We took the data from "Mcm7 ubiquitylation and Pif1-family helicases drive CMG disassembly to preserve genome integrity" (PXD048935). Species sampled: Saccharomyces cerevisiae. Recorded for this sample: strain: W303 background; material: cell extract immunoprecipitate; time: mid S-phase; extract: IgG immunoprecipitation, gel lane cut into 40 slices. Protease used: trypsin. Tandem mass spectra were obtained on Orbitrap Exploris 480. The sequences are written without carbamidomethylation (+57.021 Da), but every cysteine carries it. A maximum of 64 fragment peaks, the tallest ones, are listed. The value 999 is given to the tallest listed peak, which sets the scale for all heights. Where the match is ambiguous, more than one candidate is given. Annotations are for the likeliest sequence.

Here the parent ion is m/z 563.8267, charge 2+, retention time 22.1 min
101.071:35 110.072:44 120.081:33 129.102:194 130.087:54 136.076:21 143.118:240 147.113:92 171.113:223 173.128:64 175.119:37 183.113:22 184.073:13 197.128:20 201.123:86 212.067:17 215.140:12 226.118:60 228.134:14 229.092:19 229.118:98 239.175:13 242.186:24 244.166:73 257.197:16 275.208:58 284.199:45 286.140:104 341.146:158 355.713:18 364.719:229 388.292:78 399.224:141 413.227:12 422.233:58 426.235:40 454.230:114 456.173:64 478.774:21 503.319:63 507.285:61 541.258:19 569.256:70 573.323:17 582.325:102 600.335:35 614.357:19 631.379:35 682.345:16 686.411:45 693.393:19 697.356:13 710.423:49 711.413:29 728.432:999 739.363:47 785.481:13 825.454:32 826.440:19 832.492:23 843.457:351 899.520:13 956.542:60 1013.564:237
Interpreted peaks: 728.432 (y6), 843.457 (y7), 143.118 (a2), 1013.564 (y9), 364.719 (y6^2), 171.113 (b2), 129.102 (y1-H2O), 341.146 (internal DPQ), 399.224 (b4), 454.230 (internal IDPQ), 286.140 (internal GID), 582.325 (internal PQDLK), 229.118 (internal ID), 147.113 (y1), 201.123 (internal ID-CO), 388.292 (y3), 456.173 (internal DPQD), 503.319 (y4), 507.285 (y9^2), 226.118 (internal PQ), 956.542 (y8), 275.208 (y2), 422.233 (y7^2), 130.087 (y1-NH3), 710.423 (y6-H2O), 739.363 (b7), 284.199 (b3), 101.071 (imm(Q)), 631.379 (y5), 825.454 (y7-H2O), 242.186 (internal LK), 478.774 (y8^2), 614.357 (y5-NH3), 355.713 (y6-H2O^2), 257.197 (y2-H2O), 413.227 (y7-H2O^2)
Peptide candidates:
1. LGIDPQDLKK 99%
Modified residues: none; Calculated mass: 1125.6394 Da; Error: -0.5 ppm; Intensity explained: 85%; Backbone bonds with an ion: 9 of 9; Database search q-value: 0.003; Source protein: Cell division control protein 53 (CDC53, Q12018); Cleavage: one end was not made by the enzyme; Residues whose order the peaks leave open: none